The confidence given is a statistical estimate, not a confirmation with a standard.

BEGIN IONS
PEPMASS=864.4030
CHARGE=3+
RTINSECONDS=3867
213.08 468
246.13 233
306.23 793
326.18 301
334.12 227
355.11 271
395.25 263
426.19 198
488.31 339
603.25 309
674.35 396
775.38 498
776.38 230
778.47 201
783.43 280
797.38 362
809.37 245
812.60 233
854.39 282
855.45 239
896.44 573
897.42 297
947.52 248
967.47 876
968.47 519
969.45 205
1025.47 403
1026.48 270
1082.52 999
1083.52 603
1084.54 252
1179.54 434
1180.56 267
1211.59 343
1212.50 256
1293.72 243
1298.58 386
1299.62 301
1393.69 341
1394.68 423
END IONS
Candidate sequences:
- LPQEAEEVAPDLSEGYSTADELAR isolated at M+1 | 75%
- LPQ(+0.98)EAEEVAPDLSEGYSTADELAR | 5%
- anything else | 20%
Precursor neutral mass: 2590.187 Da (M+1 peak)
Explained peaks, taking the likeliest candidate: 246.13 [y2]; 488.31 [y4]; 603.25 [y5]; 674.35 [y6]; 775.38 [y7]; 776.38 [y7 isotope]; 783.43 [b15^2+]; 797.38 [b7]; 812.60 [y15^2+]; 896.44 [b8]; 967.47 [b9]; 968.47 [b9 isotope]; 1025.47 [y9]; 1082.52 [y10]; 1083.52 [y10 isotope]; 1179.54 [b11]; 1180.56 [b11 isotope]; 1211.59 [y11]; 1212.50 [y11 isotope]; 1298.58 [y12]; 1299.62 [y12 isotope]

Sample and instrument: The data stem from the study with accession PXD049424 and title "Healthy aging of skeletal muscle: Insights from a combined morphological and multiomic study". This sample is of Homo sapiens origin. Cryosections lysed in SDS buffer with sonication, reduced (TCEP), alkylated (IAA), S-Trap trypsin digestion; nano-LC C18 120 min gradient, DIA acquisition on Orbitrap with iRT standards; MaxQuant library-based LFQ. Proteins were digested with trypsin. The instrument was Orbitrap Fusion Lumos, and the fragmentation method was HCD. Expect fragment mass errors of up to 0.5 m/z.